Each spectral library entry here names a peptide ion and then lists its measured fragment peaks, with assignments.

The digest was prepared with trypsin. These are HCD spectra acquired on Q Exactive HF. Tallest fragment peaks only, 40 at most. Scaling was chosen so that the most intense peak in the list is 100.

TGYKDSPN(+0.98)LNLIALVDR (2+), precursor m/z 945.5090
[1440.772, 14] [y13] [1439.814, 2] [1325.752, 8] [y12]
[1324.778, 2] [1238.710, 20] [y11] [1237.739, 5]
[1141.659, 7] [y10] [1042.342, 3] [1042.093, 2]
[1026.635, 12] [y9] [913.552, 3] [y8] [652.300, 7] [b6]
[573.337, 7] [y5] [565.261, 6] [b5] [547.256, 2] [b5-H2O]
[545.298, 2] [389.216, 3] [y3] [328.017, 16]
[322.142, 3] [b3] [310.009, 6] [303.381, 8]
[292.167, 5] [228.136, 2] [210.026, 100]
[192.998, 2] [192.015, 6] [178.054, 8]
[175.120, 10] [y1] [166.966, 8] [160.043, 9]
[136.076, 14] [immonium Y] [134.993, 60]
Probability: 0.90

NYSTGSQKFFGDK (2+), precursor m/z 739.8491
[1201.579, 34] [y11] [1114.558, 27] [y10] [1046.092, 10]
[1045.870, 13] [1013.508, 27] [y9] [700.198, 9]
[613.300, 8] [y5] [507.752, 7] [466.229, 8] [y4]
[395.039, 12] [362.023, 9] [319.163, 7] [y3]
[297.931, 10] [278.114, 32] [b2] [261.037, 8]
[250.119, 94] [a2] [233.094, 14] [212.022, 8]
[210.026, 100] [192.117, 7] [150.988, 9]
[147.113, 9] [y1] [136.076, 32] [immonium Y] [129.103, 35] [y1-H2O]
[120.081, 9] [immonium F] [105.444, 6]
Probability: 0.99

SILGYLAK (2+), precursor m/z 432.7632
[664.403, 8] [y6] [551.321, 7] [y5] [494.299, 2] [y4]
[490.303, 2] [447.262, 2] [internal-ILGY] [419.265, 2]
[405.213, 5] [internal-GYLA] [377.220, 1] [360.193, 2]
[334.176, 20] [internal-LGY] [331.234, 6] [y3] [303.378, 2]
[289.156, 2] [277.155, 1] [internal-YL] [249.161, 1] [internal-YL-CO]
[221.092, 3] [internal-GY] [218.150, 15] [y2] [201.124, 14] [b2]
[200.139, 2] [y2-H2O] [193.097, 1] [internal-GY-CO] [185.129, 1] [internal-LA]
[173.129, 100] [a2] [171.113, 1] [internal-LG] [147.113, 6] [y1]
[136.076, 16] [immonium Y] [130.086, 2] [y1-NH3] [129.103, 5] [y1-H2O]
[128.107, 5] [105.066, 2] [87.056, 6]
[86.097, 35] [immonium L/I] [84.081, 2] [immonium K-NH3] [60.045, 3] [a1]
Probability: 0.99

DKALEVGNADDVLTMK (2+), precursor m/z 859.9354
[1724.223, 12] [1475.758, 13] [y14] [1404.728, 12] [y13]
[1291.617, 17] [y12] [1163.563, 16] [1162.596, 53] [y11]
[1063.510, 58] [y10] [1043.063, 11] [1042.805, 13]
[706.376, 12] [y6] [698.259, 10] [656.365, 13] [b6]
[591.357, 11] [y5] [492.290, 14] [y4] [470.264, 11]
[428.251, 14] [b4] [379.201, 13] [y3] [315.167, 40] [b3]
[303.383, 49] [297.157, 18] [b3-H2O] [244.130, 29] [b2]
[226.119, 15] [b2-H2O] [210.026, 100] [209.093, 9]
[171.113, 34] [167.020, 11] [166.087, 10]
[155.118, 10] [147.113, 13] [y1] [143.119, 28]
[134.993, 16] [129.103, 55] [y1-H2O] [120.081, 8]
Probability: 0.99